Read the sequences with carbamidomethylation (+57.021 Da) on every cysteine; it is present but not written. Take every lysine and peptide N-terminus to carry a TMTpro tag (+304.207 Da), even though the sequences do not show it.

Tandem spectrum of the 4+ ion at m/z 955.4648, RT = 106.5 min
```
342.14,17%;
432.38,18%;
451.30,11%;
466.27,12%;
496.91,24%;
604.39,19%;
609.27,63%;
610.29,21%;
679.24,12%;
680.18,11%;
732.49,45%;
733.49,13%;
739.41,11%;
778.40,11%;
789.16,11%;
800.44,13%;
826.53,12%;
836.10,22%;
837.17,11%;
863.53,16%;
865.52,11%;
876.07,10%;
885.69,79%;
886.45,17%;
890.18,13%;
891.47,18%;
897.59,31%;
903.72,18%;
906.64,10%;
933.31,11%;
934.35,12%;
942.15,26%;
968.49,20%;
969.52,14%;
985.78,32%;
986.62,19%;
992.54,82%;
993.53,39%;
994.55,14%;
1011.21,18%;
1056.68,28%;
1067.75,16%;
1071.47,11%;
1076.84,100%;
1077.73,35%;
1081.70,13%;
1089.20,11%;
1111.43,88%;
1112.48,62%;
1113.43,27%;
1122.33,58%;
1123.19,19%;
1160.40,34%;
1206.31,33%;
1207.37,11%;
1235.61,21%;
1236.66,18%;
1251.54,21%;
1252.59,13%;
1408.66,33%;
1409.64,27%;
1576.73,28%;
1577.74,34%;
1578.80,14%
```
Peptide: VTVQMEPSDSYEVLSCIPAPSLPYNQPGICY, 90%
Mods: only the fixed ones
Theoretical neutral mass: 3817.8214 Da
Precursor error: +2.3 ppm
Backbone bonds with an ion: 11 of 30
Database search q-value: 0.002
Species: Homo sapiens
Measured neutral mass: 3817.830 Da
Annotation: y2 342.14 | b6²⁺ 496.91 | b3 604.39 | y5 609.27 | y5+i 610.29 | b4 732.49 | b4+i 733.49 | b5 863.53 | b14²⁺ 942.15 | b15²⁺ 985.78 | b6 992.54 | b6+i 993.53 | b16-H2O²⁺ 1056.68 | y9 1111.43 | y9+i 1112.48 | b17²⁺ 1122.33 | b19²⁺ 1206.31 | y12 1408.66 | y12+i 1409.64 | y14 1576.73 | y14+i 1577.74

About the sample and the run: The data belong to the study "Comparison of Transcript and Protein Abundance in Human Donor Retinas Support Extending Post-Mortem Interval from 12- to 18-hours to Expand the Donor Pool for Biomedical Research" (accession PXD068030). The sample was obtained from Homo sapiens. The sample: material: retina (macular punch inferior to fovea); mixed in multiplex: post-mortem interval 12 h and 18 h, 7 donors; fraction: high pH fraction 27% acetonitrile. Digestion protease: trypsin. Data were collected with CID fragmentation on Orbitrap Eclipse. Fragment masses are of low resolution, good to about 0.5 m/z.